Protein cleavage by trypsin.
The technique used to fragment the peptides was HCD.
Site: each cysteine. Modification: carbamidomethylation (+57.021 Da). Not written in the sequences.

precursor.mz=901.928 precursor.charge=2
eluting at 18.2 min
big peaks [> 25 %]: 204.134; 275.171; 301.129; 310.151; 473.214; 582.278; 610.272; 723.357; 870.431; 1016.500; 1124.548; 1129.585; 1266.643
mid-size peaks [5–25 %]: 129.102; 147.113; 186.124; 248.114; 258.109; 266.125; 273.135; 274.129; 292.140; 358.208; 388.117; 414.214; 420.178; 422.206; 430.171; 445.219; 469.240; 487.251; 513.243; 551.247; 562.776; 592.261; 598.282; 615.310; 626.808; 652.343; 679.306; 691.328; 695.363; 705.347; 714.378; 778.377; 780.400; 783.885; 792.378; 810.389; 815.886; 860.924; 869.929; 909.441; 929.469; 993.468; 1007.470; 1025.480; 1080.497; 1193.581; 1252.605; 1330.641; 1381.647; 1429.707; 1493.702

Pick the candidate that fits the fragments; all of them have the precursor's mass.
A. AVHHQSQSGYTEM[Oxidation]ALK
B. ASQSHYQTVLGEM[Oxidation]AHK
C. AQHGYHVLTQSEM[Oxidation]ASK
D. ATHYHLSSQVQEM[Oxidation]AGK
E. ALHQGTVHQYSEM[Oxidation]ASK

Choice D (ATHYHLSSQVQEM[Oxidation]AGK). Matched b and y ions per candidate: 1 for A, 3 for B, 2 for C, 26 for D and 2 for E.

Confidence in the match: 99%
Fragment matches: 129.10: y1-H2O, 147.11: y1, 186.12: y2-H2O, 204.13: y2, 258.11: internal QE, 273.14: internal HY-CO, 275.17: y3, 292.14: b3-H2O, 301.13: internal HY, 310.15: b3, 358.21: y4-CH4SO, 414.21: internal YHL, 422.21: y4, 445.22: a4, 473.21: b4, 487.25: y5-CH4SO, 513.24: b9²⁺, 551.25: y5, 562.78: b10²⁺, 582.28: a5, 592.26: b5-H2O, 610.27: b5, 615.31: y6-CH4SO, 626.81: b11²⁺, 679.31: y6, 691.33: b12²⁺, 695.36: a6, 705.35: b6-H2O, 714.38: y7-CH4SO, 723.36: b6, 778.38: y7, 783.89: y14-CH4SO²⁺, 792.38: b7-H2O, 810.39: b7, 815.89: y14²⁺, 869.93: prec-CH4SO²⁺, 870.43: prec-CH4SO²⁺ 13C, 929.47: y9-CH4SO, 993.47: y9, 1007.47: b9-H2O, 1016.50: y10-CH4SO, 1025.48: b9, 1080.50: y10, 1124.55: b10, 1129.59: y11-CH4SO, 1193.58: y11, 1252.61: b11, 1266.64: y12-CH4SO, 1330.64: y12, 1381.65: b12, 1429.71: y13-CH4SO, 1493.70: y13